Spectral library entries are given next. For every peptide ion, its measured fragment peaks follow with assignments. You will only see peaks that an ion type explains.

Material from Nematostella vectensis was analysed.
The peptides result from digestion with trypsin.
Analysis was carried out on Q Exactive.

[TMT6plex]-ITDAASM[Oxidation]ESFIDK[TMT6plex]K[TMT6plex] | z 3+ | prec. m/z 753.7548
120.081[12] (imm(F))
230.169[100] (tag ion)
315.258[23] (a1)
343.253[33] (b1)
376.274[21] (y1)
444.300[6] (b2)
531.332[5] (a3)
559.327[46] (b3)
630.364[15] (b4)
701.400[19] (b5)
733.531[98] (y2)
770.422[6] (b6-H2O)
788.431[9] (b6)
848.557[18] (y3)
961.640[15] (y4)
1108.709[12] (y5)
1195.740[20] (y6)
1324.780[8] (y7)
1462.721[9] (b12-CH4SO)
1494.852[6] (y9-CH4SO)
1565.885[6] (y10-CH4SO)
1636.925[16] (y11-CH4SO)
1852.997[14] (y13-CH4SO)
ID confidence: 99%

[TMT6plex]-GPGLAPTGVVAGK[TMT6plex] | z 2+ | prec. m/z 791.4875
230.169[100] (tag ion)
287.190[12] (b1)
376.274[28] (y1)
433.296[13] (y2)
441.264[8] (b3)
504.332[14] (y3)
526.353[12] (a4)
554.348[21] (b4)
597.388[6] (a5)
603.400[9] (y4)
625.384[31] (b5)
759.491[5] (y6)
957.589[42] (y8)
979.575[8] (b9)
1028.627[13] (y9)
1295.782[7] (y12)
ID confidence: 99%